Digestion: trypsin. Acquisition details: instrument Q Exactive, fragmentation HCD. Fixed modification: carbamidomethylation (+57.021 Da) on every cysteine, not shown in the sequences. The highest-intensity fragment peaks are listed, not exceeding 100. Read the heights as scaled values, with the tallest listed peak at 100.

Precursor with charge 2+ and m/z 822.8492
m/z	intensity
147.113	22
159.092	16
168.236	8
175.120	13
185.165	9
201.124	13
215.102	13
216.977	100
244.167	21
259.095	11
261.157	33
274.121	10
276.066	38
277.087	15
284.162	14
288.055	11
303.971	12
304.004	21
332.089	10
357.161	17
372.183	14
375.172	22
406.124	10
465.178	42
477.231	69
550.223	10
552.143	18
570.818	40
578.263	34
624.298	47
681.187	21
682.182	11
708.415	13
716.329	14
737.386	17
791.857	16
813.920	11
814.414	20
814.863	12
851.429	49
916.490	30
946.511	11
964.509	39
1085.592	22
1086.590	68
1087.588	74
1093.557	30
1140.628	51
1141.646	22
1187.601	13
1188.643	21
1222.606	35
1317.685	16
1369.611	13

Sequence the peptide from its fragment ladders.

Precursor at m/z 822.8492 and 2+, hence neutral mass 1643.684 Da.

For the y series, read from the C-terminus and start from water plus a proton (19.018):
y1 147.113: +128.095 = K
y2 261.157: +114.044 = N
y4 477.231: +216.074 = a gap consistent with D + T, or E + S
y5 624.298: +147.067 = F
y6 737.386: +113.088 = L/I
y7 851.429: +114.043 = N
y8 964.509: +113.080 = L/I
y9 1093.557: +129.048 = E
y10 1222.606: +129.049 = E
From the end of the y ladder to the whole peptide (MH+): 422.09 = an open gap

b series, read from the N-terminus, starting from a proton (1.007):
b2 276.066: +275.059 = a gap consistent with C(+57.02) + D
b4 552.143: +276.077 = a gap consistent with E + M(+15.99)
b5 681.187: +129.044 = E

Between the cleavages of b 276.066 and y 1222.606, by the precursor mass: 147.03 = M(+15.99)

Result: <275.059>M[Oxidation]EELNLF<216.074>NK, incomplete where a mass is shown. L = Leu or Ile.

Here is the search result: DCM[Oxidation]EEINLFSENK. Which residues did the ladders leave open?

275.059 = DC[Carbamidomethyl] (calculated 275.058)
216.074 = SE (calculated 216.075)
Its calculated mass is 1643.681 Da, and the precursor gives 1643.684.

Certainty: 99%
Peak identities: 147.113 (y1 +K); 261.157 (y2 +N); 477.231 (y4 +SE); 624.298 (y5 +F); 737.386 (y6 +L); 851.429 (y7 +N); 964.509 (y8 +I); 1093.557 (y9 +E); 1222.606 (y10 +E); 276.066 (b2 +DC); 552.143 (b4 +M[Oxidation]E); 681.187 (b5 +E); 372.183 (y3-H2O); 946.511 (y8-H2O)